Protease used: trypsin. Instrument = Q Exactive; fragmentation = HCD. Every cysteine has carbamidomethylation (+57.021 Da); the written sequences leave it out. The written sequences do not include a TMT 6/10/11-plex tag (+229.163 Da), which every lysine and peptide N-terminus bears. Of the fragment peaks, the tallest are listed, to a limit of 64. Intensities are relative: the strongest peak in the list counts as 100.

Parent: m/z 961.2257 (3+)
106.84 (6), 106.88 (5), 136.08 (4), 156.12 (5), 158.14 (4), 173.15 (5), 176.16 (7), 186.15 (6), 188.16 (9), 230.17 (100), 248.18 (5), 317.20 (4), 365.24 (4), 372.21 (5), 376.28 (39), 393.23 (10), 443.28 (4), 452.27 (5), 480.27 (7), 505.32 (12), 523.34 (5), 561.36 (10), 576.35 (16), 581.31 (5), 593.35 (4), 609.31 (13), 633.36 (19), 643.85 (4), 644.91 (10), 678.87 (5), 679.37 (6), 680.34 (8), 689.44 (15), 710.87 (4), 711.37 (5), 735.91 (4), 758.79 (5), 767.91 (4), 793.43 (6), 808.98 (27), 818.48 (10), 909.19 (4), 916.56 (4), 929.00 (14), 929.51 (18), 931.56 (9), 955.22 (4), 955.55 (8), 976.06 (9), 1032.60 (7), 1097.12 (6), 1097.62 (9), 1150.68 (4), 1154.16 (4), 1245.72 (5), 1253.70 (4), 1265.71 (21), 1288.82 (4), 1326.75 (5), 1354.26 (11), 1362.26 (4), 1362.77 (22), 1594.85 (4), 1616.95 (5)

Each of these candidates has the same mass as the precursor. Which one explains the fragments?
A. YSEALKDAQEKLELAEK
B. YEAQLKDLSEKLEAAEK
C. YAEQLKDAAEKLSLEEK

Option A: YSEALKDAQEKLELAEK. Matches (b and y ions) = 21 for A, 5 for B and 4 for C.

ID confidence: high
Matched peaks:
m/z 230.17: tag ion
m/z 376.28: y1
m/z 808.98: y10 2+
m/z 1265.71: b7
m/z 633.36: b7 2+
m/z 576.35: y3
m/z 689.44: y4
m/z 609.31: b3
m/z 505.32: y2
m/z 644.91: y7 2+
m/z 393.23: b1
m/z 818.48: y5
m/z 976.06: b11 2+
m/z 1097.62: b13 2+ 13C
m/z 931.56: y6
m/z 955.55: precursor-NH3 3+
m/z 480.27: b2
m/z 1032.60: b12 2+
m/z 1097.12: b13 2+
m/z 793.43: b5
m/z 452.27: a2
m/z 581.31: a3
m/z 1616.95: y10
m/z 1150.68: b6
m/z 365.24: a1
m/z 1288.82: y7
m/z 955.22: precursor-H2O 3+
m/z 1253.70: b16 2+
m/z 136.08: imm(Y)